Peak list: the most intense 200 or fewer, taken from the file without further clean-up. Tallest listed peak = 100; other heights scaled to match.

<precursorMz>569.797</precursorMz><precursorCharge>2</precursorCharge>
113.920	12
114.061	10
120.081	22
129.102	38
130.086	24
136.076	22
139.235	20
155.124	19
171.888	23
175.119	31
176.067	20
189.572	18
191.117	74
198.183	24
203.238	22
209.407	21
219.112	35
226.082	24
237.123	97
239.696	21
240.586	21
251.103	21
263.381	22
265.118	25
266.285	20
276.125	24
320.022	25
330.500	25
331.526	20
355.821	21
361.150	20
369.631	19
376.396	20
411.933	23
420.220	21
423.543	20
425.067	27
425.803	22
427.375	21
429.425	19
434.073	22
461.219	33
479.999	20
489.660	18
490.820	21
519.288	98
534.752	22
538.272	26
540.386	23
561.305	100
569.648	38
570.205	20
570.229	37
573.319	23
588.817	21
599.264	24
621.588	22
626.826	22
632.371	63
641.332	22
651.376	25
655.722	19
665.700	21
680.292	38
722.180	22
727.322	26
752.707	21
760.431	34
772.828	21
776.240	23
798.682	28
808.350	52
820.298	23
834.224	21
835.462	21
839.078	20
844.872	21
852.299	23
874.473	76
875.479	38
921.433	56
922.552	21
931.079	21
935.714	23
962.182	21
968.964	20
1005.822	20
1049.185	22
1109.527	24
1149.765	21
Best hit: TYNQIGTSVR, probability 0.99
Modified residues: none
Intensity explained: 20%
Bonds covered: 5 of 9
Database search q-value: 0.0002
Source protein: Uncharacterized protein (CHLRE_08g367300v5, A0A2K3DGY3)
Protein's organism: Chlamydomonas reinhardtii
Observed mass: 1137.579 Da
Residues the ladder does not order: T1-Y2, G6-V9
Assignments: 175.119 y1+, 519.288 y5+, 632.371 y6+, 760.431 y7+, 874.473 y8+, 265.118 b2+, 361.150 b3-H2O+, 237.123 a2+, 136.076 immonium Y, 875.479 y8+ isotope

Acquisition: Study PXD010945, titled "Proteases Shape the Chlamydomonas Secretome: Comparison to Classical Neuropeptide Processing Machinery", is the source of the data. Species: Chlamydomonas reinhardtii. Sample details: material: soluble secretome of mating gametes; extract: SDS-PAGE gel slice, tryptic digest. Digestion of the proteins employed trypsin. Spectrometer: Orbitrap Fusion.